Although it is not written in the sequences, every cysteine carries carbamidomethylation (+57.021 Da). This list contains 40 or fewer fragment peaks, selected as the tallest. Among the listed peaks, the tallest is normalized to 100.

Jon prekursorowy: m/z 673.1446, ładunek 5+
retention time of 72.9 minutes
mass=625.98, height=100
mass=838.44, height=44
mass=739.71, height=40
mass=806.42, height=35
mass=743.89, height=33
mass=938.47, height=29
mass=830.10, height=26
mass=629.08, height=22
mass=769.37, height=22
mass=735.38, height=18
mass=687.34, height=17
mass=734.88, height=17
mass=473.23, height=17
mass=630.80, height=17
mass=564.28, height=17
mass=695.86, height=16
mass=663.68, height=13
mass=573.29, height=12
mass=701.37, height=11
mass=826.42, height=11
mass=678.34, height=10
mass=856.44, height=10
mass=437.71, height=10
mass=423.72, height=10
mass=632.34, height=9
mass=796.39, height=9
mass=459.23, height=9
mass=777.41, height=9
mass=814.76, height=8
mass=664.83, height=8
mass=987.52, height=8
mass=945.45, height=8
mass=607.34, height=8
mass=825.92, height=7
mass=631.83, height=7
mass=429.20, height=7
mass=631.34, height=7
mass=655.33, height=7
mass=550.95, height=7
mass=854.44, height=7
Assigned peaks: 429.20 b8-17^2; 437.71 b8^2; 473.23 b9^2; 550.95 y14^3; 564.28 b11-18^2; 573.29 b11^2; 625.98 y16^3; 630.80 b12^2; 631.34 y11^2; 631.83 y11^2 13C; 632.34 y11^2 13C2; 663.68 y17^3; 678.34 b13-18^2; 687.34 b13^2; 695.86 y12^2; 701.37 y18^3; 734.88 b14-18^2; 735.38 b14-18^2 13C; 739.71 y19^3; 743.89 b14^2; 769.37 y13^2; 777.41 y20^3; 806.42 y21^3; 825.92 y14^2; 826.42 y14^2 13C; 830.10 y22^3; 856.44 b16^2; 938.47 y16^2; 945.45 b9
Top candidate: GSCVSRNIASLDLLPQLM(ox)EGDASVEPKRRF, highly likely
Theoretical neutral mass: 3360.6918 Da
Error: -1.6 ppm
Bonds covered: 11 of 29
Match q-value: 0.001
Source protein: MI domain-containing protein (CHLRE_12g529950v5, A0A2K3D4R1)
Protein positions: 555-584
Protein's organism: Chlamydomonas reinhardtii
Measured neutral mass: 3360.687 Da

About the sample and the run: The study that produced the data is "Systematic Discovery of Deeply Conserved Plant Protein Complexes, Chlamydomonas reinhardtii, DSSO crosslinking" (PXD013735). The sample was taken from Chlamydomonas reinhardtii. Peptides were produced with chymotrypsin as the protease. Run on Orbitrap Fusion Lumos, fragmented with CID.